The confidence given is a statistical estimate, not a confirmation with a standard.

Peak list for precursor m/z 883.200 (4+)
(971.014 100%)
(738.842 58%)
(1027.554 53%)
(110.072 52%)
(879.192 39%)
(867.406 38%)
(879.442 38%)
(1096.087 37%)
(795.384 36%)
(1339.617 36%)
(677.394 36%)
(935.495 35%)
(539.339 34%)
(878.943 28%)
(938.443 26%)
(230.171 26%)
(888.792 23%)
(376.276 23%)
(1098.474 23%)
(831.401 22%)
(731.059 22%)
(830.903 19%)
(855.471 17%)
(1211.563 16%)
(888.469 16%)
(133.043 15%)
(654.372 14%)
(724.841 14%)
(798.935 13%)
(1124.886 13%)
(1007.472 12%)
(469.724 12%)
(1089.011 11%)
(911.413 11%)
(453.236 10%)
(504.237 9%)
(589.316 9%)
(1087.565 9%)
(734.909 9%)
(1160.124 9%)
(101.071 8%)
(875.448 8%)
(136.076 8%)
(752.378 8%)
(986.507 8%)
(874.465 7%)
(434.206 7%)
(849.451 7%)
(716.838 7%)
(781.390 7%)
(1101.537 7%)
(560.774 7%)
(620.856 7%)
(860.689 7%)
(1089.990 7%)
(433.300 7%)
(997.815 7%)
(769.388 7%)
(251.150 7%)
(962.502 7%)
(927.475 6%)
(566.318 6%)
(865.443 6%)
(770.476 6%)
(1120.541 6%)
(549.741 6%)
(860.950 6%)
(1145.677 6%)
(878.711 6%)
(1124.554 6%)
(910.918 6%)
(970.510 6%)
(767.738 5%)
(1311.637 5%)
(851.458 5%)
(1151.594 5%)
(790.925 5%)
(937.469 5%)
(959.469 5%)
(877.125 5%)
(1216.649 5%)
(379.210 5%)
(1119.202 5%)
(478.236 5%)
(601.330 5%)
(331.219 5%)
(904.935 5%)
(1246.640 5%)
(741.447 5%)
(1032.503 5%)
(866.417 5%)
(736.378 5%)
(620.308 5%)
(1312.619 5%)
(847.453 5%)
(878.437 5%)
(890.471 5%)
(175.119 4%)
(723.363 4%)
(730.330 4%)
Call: [TMT6plex]-TSGNYDAC[Carbamidomethyl]LQHLAC[Carbamidomethyl]LQDINK[TMT6plex]DDYK[TMT6plex] (prob. 0.99)
Modifications: a TMT 6/10/11-plex tag on the N-terminus, carbamidomethylation on C8, carbamidomethylation on C14, a TMT 6/10/11-plex tag on K20 and a TMT 6/10/11-plex tag on K24 | Calculated monoisotopic mass: 3528.7586 Da | Intensity explained: 74% | Backbone bonds with an ion: 20 of 23 | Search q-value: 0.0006 | From protein: CCR4-NOT transcription complex subunit 10 (Cnot10, Q5XIA4) | Protein positions: 39-62
Annotation: y1 (376.276), y2 (539.339), y3 (654.372), y4 (769.388), y6++ (620.856), y7++ (677.394), y8++ (734.909), y9++ (798.935), y10++ (855.471), y11++ (935.495), y12++ (971.014), y13++ (1027.554), y14++ (1096.087), y14+++ (731.059), y15++ (1160.124), y16++ (1216.649), y18+++ (888.469), b1 (331.219), b4 (589.316), b5 (752.378), b6 (867.406), b7 (938.443), b8 (1098.474), b9 (1211.563), b10 (1339.617), b11++ (738.842), b12++ (795.384), b13++ (830.903), b14++ (910.918), b17++ (1089.011), b21+++ (959.469), b22+++ (997.815), y12-NH3++ (962.502), y14-NH3++ (1087.565), y15-NH3++ (1151.594), b11-NH3++ (730.330), parent-NH3++++ (878.943), int HL (251.150), int LQH (379.210), imm Q (101.071), imm H (110.072), imm C(cam) (133.043), imm Y (136.076), tag ion (230.171), b13++ M+1 (831.401), parent-NH3++++ M+1 (879.192), parent-NH3++++ M+2 (879.442), b14++ M+1 (911.413)

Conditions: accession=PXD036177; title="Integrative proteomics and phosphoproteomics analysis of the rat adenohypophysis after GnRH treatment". The sample originates from Rattus norvegicus. The sample: material: adenohypophysis; multiplexed conditions: negative control and GnRH (gonadorelin) treated. The digest was prepared with trypsin. Run on Q Exactive HF, fragmented with HCD.